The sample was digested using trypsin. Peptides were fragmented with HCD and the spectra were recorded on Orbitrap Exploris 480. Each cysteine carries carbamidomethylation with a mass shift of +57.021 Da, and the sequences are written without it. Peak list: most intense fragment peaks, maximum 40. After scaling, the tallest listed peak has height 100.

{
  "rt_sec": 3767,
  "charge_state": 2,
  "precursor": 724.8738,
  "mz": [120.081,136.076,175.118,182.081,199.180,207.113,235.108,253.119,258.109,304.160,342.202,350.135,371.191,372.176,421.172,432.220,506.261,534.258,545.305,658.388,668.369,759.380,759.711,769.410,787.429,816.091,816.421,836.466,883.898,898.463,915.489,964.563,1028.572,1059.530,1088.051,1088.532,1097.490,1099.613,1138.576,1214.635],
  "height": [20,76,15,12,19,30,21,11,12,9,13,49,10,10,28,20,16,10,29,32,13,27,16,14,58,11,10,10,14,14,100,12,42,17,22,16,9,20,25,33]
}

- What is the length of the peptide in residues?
  Number of residues: 12.

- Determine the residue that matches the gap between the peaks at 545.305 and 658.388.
  That is a gap of 113.083, so it matches leucine or isoleucine (L/I) (residue mass 113.084).

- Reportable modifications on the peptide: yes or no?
  Modifications to report: none.

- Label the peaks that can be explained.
  136.076 Y immonium, 175.118 y1, 207.113 a2, 235.108 b2, 258.109 int QE, 304.160 y2, 350.135 b3, 371.191 int LQE, 421.172 b4, 432.220 y3, 506.261 a5, 534.258 b5, 545.305 y4, 658.388 y5, 787.429 y6, 898.463 y7-NH3, 915.489 y7, 1028.572 y8, 1099.613 y9, 1214.635 y10

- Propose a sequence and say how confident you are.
  - YADALQEIIQER, confident, 99%

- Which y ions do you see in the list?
  y1, y2, y3, y4, y5, y6, y7, y8, y9 and y10.

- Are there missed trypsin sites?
  No missed cleavages.

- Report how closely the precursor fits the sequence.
  The error is +1.6 ppm, given a calculated m/z of 724.8726.

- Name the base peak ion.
  The peak at m/z 915.489 is assigned to y7, which represents the last 7 residues (QEIIQER), charge 1+.